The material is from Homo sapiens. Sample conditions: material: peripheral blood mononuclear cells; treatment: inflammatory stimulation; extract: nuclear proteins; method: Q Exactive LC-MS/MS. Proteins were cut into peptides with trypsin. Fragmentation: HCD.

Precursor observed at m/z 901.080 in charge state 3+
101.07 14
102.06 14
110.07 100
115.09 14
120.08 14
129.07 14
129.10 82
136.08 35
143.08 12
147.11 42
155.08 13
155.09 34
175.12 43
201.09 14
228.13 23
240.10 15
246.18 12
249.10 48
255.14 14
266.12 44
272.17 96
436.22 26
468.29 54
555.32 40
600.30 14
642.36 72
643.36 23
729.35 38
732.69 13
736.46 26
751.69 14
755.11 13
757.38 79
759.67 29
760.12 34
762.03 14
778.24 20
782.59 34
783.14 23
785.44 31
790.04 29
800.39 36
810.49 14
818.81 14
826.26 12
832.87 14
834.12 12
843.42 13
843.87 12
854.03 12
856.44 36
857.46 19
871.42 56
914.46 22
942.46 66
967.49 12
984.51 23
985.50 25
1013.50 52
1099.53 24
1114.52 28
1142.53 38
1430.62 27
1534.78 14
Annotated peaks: y1 175.12, y2 272.17, y4 468.29, y5 555.32, y6 642.36, y7 757.38, y8 856.44, y9 984.51, y10 1099.53, y14 1430.62, b5 600.30, b6 729.35, b7 800.39, b8 871.42, b8(2+) 436.22, b9 942.46, b10 1013.50, b11 1142.53, y2-17 255.14, y9-17 967.49, a9 914.46, a10 985.50, int. AA-28 115.09, int. AA 143.08, int. EA 201.09, int. NL 228.13, imm. Q 101.07, imm. E 102.06
Sequence: SRNLEEAAAAEQGGGC(+57.02)DQVDSSPVPR as its M+1 isotope, probability 0.90
Mods: carbamidomethylation on C16 | Calculated monoisotopic mass: 2699.2205 Da | Share of listed intensity explained: 52% | Bonds covered: 17 of 25